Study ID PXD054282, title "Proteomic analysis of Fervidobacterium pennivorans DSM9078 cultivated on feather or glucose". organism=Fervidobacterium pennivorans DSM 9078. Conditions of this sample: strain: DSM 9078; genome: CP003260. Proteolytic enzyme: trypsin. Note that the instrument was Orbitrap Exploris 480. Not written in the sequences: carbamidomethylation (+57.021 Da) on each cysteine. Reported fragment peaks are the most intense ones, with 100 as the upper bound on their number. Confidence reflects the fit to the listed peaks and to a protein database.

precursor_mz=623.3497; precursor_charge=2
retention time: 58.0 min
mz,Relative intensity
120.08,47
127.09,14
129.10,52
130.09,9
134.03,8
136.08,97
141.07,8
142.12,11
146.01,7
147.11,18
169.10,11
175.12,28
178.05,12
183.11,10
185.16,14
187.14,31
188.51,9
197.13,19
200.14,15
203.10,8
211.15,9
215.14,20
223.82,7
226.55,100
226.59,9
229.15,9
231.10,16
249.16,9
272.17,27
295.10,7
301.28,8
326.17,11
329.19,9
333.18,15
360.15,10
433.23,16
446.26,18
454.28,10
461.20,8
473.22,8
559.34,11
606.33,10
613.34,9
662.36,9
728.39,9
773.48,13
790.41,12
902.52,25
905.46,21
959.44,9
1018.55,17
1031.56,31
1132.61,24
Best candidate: ITEETIILGEK
ID confidence: 99%
Close rivals: none in contention
Theoretical neutral mass: 1244.6864 Da
Share of listed intensity explained: 32%
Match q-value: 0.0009
Protein: 2-oxoacid:acceptor oxidoreductase, alpha subunit (Ferpe_0301, H9UA99)
Location: 88-98
Species: Fervidobacterium pennivorans
Precursor neutral mass: 1244.685 Da
Order taken from the database: T5-I6, G9-E10
Marked peaks: 129.10 [y(1)-H2O]; 130.09 [y(1)-NH3]; 147.11 [y(1)]; 187.14 [a(2)]; 197.13 [b(2)-H2O]; 215.14 [b(2)]; 326.17 [b(3)-H2O]; 333.18 [y(3)]; 446.26 [y(4)]; 473.22 [b(4)]; 559.34 [y(5)]; 773.48 [y(7)]; 902.52 [y(8)]; 1031.56 [y(9)]; 1132.61 [y(10)]